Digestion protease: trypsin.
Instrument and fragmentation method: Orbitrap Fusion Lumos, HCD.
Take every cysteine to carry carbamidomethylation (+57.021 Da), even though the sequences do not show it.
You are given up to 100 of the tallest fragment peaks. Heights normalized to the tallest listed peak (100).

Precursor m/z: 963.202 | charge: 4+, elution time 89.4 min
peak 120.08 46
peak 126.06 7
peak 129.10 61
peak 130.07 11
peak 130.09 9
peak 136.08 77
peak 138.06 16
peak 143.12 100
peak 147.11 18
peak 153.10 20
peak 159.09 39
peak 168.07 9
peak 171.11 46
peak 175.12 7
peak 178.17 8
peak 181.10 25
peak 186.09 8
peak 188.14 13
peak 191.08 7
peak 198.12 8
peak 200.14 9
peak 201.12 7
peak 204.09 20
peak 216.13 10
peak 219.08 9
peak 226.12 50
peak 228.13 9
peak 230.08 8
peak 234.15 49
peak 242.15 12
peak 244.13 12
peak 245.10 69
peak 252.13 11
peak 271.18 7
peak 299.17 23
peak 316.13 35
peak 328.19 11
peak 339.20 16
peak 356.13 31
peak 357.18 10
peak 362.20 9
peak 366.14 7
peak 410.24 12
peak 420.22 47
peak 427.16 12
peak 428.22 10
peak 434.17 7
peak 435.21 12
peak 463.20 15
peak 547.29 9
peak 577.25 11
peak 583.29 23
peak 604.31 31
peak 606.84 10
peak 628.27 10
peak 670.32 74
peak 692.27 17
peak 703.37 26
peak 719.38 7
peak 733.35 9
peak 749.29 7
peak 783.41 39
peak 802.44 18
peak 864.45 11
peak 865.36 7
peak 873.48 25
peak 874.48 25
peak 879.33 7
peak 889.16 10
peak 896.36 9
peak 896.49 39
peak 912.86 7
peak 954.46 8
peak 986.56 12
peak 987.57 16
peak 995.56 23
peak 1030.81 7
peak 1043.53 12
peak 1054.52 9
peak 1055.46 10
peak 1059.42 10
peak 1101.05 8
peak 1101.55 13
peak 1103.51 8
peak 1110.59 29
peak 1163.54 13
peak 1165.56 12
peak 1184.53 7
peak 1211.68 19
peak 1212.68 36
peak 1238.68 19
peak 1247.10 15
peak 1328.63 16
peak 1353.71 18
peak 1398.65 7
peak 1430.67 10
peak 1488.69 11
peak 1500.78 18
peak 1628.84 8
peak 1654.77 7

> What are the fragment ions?
120.08 [immonium F], 129.10 [y1-H2O], 130.09 [y1-NH3], 136.08 [immonium Y], 143.12 [a2], 147.11 [y1], 153.10 [b2-H2O], 159.09 [immonium W], 171.11 [b2], 198.12 [int. QP-CO], 200.14 [int. VQ-CO], 201.12 [int. IS], 216.13 [y2-H2O], 219.08 [int. M(ox)A], 226.12 [int. QP], 228.13 [int. VQ], 230.08 [int. ND], 234.15 [y2], 244.13 [int. DK], 245.10 [int. PM(ox)], 271.18 [a3], 299.17 [b3], 316.13 [int. PM(ox)A], 328.19 [int. DVL], 339.20 [int. LQP], 420.22 [y3], 434.17 [int. FNDG], 463.20 [int. PM(ox)AF], 547.29 [y9-NH3^2], 577.25 [int. PM(ox)AFN], 583.29 [y4], 670.32 [y5], 692.27 [int. PM(ox)AFND], 783.41 [y6], 864.45 [y14^2], 896.49 [y7], 995.56 [y8], 1043.53 [y17^2], 1101.05 [y18^2], 1101.55 [y18^2 iso1], 1110.59 [y9], 1165.56 [y19^2], 1184.53 [y29^3], 1238.68 [y10], 1247.10 [y20^2], 1328.63 [y21^2], 1353.71 [y11], 1430.67 [y23^2], 1500.78 [y12], 1628.84 [y13]

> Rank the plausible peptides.
GLQPM(ox)AFNDGFYYEDKDDVQFDKDVLISYWSK
Assignment confidence: 99%
Also possible: n/a
Probable second peptide in the scan: LQDAFSAIGQNADLDLPQIAVVGGQSAGK (3+), giving 242.15 [b2], 357.18 [b3], 362.20 [y4], 428.22 [b4], 604.31 [y7], 703.37 [y8], 733.35 [b7], 802.44 [y9], 873.48 [y10], 986.56 [y11], 1211.68 [y13]